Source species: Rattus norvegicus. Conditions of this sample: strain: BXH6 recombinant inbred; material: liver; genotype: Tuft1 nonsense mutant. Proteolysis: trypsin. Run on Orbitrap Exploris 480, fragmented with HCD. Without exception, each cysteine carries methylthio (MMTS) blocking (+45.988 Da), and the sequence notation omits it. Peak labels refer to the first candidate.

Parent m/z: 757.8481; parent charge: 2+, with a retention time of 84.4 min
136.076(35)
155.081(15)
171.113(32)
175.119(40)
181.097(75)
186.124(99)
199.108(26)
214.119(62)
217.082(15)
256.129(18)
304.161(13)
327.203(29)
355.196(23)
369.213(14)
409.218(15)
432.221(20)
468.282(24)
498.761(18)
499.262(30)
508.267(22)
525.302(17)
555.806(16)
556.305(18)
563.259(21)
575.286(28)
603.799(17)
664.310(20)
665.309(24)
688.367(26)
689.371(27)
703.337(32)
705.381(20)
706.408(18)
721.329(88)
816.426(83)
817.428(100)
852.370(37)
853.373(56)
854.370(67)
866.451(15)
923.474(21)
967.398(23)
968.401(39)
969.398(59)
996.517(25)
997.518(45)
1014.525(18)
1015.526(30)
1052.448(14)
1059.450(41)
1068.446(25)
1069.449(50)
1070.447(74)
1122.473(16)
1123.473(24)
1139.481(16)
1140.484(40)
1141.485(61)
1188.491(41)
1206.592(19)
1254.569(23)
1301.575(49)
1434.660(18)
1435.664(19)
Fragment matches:
mz,ion
508.267,y4
1059.450,y9
1188.491,y10 +E
1301.575,y11 +L
214.119,b2 +NV
327.203,b3 +L
186.124,a2
136.076,immonium Y
Proposed peptide: NVLEGSDEYLVCK
P(correct): 0.90
Modifications: only the fixed ones; Molecular formula: C64H103N15O23S2; Monoisotopic mass: 1513.6793 Da; Precursor mass error: +1.6 ppm; Matched intensity: 18%; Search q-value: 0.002; Observed mass: 1513.682 Da; Order not fixed by the main ion series: N1-V2, G5-Y9, L10-K13